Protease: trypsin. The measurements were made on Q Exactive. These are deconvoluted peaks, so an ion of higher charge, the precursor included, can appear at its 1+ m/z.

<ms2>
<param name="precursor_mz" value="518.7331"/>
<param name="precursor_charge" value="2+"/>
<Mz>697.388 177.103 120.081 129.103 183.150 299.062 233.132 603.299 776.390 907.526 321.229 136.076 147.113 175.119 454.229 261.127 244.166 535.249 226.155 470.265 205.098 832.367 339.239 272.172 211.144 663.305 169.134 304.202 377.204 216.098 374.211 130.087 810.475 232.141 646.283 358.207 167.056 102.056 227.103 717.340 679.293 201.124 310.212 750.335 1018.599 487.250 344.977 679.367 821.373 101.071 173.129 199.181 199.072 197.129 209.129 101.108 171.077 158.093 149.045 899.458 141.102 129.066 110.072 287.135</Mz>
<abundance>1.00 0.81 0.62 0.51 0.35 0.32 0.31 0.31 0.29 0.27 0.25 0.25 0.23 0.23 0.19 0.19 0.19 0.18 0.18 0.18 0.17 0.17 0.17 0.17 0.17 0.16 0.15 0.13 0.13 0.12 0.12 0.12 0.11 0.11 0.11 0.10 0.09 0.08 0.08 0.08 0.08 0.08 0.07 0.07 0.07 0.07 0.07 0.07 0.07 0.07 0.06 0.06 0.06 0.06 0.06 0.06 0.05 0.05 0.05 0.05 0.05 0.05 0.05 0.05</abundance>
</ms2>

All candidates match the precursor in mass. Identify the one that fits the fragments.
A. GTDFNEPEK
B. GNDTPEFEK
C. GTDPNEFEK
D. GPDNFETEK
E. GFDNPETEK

Best fit: E
Per candidate, the matched b and y ions number 1 for A, 1 for B, 1 for C, 2 for D and 6 for E.

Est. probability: 99%
Ions assigned: 147.113 y1+, 377.204 y3+, 603.299 y5+, 717.340 y6+, 832.367 y7+, 205.098 b2+, 129.103 y1-H2O+, 130.087 y1-NH3+, 177.103 a2+, 101.108 immonium K, 102.056 immonium E, 120.081 immonium F